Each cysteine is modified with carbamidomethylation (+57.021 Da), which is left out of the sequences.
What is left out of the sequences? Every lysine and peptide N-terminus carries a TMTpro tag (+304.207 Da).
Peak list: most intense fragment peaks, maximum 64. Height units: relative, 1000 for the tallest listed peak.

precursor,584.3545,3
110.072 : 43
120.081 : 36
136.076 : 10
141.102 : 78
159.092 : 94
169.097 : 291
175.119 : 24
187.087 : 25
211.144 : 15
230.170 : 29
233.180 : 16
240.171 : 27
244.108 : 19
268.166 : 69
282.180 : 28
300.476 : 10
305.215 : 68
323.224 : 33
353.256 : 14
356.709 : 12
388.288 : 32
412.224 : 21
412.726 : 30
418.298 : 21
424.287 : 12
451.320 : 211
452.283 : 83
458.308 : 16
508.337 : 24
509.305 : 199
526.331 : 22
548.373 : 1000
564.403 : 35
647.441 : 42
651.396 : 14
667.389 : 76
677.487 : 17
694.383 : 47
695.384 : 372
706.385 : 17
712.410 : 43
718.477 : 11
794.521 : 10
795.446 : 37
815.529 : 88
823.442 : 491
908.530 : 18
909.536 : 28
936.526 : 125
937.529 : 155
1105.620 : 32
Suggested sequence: FGWQLPAVPK, probability 0.99
Theoretical neutral mass: 1750.0427 Da
Precursor mass error: -0.6 ppm
Explained intensity: 81%
Bonds covered: 9 of 9
Source protein: MICOS complex subunit MIC13 (CUNH19orf70, A0A9F2R9T9)
Location: 59-68
Species: Python bivittatus
Precursor neutral mass: 1750.042 Da
Specificity: one end was not made by the enzyme
Order taken from the database: none
Fragment matches:
- immonium F, 120.081
- int. PA-CO, 141.102
- immonium W, 159.092
- int. PA, 169.097
- int. LP, 211.144
- int. GW, 244.108
- int. PAV, 268.166
- int. LPA, 282.180
- whole tag, 305.215
- a1, 424.287
- y1, 451.320
- b1, 452.283
- b2, 509.305
- y2, 548.373
- y3, 647.441
- a3, 667.389
- b3, 695.384
- y4, 718.477
- a4, 795.446
- y5, 815.529
- b4, 823.442
- a5, 908.530
- b5, 936.526

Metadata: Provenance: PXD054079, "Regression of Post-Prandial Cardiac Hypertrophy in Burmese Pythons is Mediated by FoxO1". This one is from Python bivittatus. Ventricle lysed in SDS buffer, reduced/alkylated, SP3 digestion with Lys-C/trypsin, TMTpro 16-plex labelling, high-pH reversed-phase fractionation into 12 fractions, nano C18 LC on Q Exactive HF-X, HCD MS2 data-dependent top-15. Experimental condition: material: heart ventricle tissue; mixed: pooled feeding timepoints (TMT multiplex). Enzyme: trypsin. Source instrument: Q Exactive HF-X. Where isotope peaks gave a fragment's charge, it was converted to its singly charged m/z.